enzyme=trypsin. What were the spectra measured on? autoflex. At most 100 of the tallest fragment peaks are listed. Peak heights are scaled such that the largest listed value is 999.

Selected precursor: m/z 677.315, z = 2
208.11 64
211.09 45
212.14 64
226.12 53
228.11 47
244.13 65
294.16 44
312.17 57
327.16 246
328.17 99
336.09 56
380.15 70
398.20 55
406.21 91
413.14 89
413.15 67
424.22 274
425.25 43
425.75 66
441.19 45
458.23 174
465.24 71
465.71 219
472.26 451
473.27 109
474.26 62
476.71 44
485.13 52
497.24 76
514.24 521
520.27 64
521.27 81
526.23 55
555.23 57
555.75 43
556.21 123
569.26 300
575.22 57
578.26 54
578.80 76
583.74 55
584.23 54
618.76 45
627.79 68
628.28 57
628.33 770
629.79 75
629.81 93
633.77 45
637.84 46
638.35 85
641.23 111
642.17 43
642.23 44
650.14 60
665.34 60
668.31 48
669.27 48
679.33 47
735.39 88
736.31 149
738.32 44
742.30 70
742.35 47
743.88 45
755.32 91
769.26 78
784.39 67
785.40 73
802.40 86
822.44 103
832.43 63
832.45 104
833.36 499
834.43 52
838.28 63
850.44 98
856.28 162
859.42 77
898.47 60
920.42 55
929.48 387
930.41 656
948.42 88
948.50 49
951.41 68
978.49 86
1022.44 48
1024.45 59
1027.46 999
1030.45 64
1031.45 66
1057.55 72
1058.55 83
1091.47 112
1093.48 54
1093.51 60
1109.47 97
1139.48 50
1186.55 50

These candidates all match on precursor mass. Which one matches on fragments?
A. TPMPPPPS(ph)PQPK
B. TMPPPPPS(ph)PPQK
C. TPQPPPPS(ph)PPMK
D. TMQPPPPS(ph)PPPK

C, peptide TPQPPPPS(ph)PPMK. Matching the b and y ions to the spectrum gives 1 for A, 0 for B, 11 for C and 1 for D.

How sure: firm
Assignments:
m/z 472.26: y4
m/z 736.31: y6
m/z 833.36: y7
m/z 930.41: y8
m/z 465.71: y8++
m/z 1027.46: y9
m/z 514.24: y9++
m/z 578.26: y10++
m/z 327.16: b3
m/z 424.22: b4
m/z 521.27: b5
m/z 735.39: y7-H3PO4
m/z 832.43: y8-H3PO4
m/z 929.48: y9-H3PO4
m/z 465.24: y9-H3PO4++
m/z 1057.55: y10-H3PO4
m/z 569.26: y10-H2O++
m/z 406.21: b4-H2O
m/z 784.39: b8-H3PO4
m/z 978.49: b10-H3PO4
m/z 628.33: prec-H3PO4++
m/z 668.31: prec-H2O++
m/z 226.12: int PQ
m/z 1058.55: y10-H3PO4 isotope